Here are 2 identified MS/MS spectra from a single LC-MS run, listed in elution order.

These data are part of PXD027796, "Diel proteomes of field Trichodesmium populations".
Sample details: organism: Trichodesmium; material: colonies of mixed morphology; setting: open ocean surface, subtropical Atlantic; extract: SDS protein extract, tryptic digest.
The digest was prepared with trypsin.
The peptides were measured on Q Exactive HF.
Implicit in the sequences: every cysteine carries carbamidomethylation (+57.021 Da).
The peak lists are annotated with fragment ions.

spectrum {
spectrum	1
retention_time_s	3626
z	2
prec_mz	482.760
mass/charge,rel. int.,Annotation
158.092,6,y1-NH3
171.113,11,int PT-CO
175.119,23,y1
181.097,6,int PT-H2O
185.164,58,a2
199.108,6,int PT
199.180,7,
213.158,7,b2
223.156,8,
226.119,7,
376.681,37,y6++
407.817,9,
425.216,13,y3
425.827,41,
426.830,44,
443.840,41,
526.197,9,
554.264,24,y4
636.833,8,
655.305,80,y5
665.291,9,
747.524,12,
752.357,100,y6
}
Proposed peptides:
#1 VLPTEYSR (prob. 0.85)
Theoretical neutral mass: 963.5025 Da; Explained intensity: 66%; Bonds covered: 5 of 7; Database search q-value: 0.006

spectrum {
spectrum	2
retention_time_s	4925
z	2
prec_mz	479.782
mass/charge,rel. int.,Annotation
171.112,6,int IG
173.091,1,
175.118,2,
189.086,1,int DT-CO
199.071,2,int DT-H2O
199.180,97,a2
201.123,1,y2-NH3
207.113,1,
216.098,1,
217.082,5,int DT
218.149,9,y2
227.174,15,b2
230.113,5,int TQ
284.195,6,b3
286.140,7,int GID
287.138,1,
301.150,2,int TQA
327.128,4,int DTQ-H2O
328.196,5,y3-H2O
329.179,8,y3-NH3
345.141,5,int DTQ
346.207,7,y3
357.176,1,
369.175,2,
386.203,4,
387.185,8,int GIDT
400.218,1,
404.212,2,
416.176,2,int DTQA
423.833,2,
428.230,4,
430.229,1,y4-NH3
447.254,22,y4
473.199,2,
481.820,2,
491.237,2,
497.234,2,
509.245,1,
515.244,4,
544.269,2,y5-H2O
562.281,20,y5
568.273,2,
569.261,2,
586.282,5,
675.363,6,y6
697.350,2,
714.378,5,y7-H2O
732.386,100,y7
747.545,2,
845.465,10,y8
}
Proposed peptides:
#1 LIGIDTQAK (prob. 0.99)
Theoretical neutral mass: 957.5495 Da; Explained intensity: 88%; Bonds covered: 7 of 8; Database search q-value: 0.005